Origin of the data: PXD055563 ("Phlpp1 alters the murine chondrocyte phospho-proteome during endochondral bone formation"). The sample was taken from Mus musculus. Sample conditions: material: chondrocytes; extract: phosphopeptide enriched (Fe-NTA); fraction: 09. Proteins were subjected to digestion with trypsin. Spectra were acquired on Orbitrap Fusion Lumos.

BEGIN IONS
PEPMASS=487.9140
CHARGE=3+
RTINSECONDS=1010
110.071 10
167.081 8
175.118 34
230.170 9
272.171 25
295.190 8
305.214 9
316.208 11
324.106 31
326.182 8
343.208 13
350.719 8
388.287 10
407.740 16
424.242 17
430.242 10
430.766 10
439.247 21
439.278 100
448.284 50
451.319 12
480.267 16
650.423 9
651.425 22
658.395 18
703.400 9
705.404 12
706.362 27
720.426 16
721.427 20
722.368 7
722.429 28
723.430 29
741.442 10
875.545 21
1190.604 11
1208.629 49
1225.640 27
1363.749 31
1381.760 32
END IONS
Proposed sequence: [TMTpro]-GARS[Phospho]PEHPAR
Confidence: 0.99
PTMs: a TMTpro tag on the N-terminus and phosphorylation on S4
Calculated monoisotopic mass: 1460.7210 Da
Explained intensity: 17%
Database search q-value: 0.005
Protein: Unconventional myosin-XVIIIa (Myo18a, A0A4Y5WWJ7)
Species: Mus musculus
Order not fixed by the main ion series: G1-R3, P5-E6, P8-A9
Assigned peaks: H immonium 110.071; y1 175.118; b3²⁺ 295.190; intact tag 305.214; y3-NH3 326.182; y3 343.208; y4 480.267; b4-H3PO4 658.395; y6 706.362